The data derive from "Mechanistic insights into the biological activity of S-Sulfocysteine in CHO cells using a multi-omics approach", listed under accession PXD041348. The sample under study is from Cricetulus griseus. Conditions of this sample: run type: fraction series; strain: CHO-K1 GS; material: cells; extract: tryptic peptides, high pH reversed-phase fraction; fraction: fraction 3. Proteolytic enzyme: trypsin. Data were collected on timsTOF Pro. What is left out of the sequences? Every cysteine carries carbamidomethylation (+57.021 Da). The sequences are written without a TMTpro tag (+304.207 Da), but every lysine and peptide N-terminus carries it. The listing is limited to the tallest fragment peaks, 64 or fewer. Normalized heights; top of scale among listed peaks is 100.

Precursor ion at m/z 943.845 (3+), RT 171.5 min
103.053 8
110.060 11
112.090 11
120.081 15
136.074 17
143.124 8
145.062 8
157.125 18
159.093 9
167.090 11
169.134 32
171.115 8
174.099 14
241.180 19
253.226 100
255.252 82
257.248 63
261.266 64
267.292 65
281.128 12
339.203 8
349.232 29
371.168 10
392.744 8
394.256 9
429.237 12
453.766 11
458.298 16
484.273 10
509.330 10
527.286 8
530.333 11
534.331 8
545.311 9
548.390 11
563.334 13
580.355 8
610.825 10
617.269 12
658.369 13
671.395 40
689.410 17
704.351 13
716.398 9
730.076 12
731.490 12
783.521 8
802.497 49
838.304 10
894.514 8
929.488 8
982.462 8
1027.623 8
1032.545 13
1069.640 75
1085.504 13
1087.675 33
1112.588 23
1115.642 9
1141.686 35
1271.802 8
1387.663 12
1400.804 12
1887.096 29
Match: LSPSLLATALEGPYPVEEICLPR [good]
Chemical formula: C122[13C]7H210N28[15N]2O38S | Calculated monoisotopic mass: 2828.5319 Da | Cleavages seen: 6 of 22 | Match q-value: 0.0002 | Observed mass: 2828.513 Da | Order taken from the database: L1-S4, L6-T8, A9-L10, E11-Y14, P15-E18, I19-R23
Matched peaks: immonium Y = 136.074 | y5 = 658.369 | b4-H2O = 671.395 | b4 = 689.410 | b5 = 802.497 | b8-H2O = 1069.640 | b8 = 1087.675 | y9 = 1112.588 | b10 = 1271.802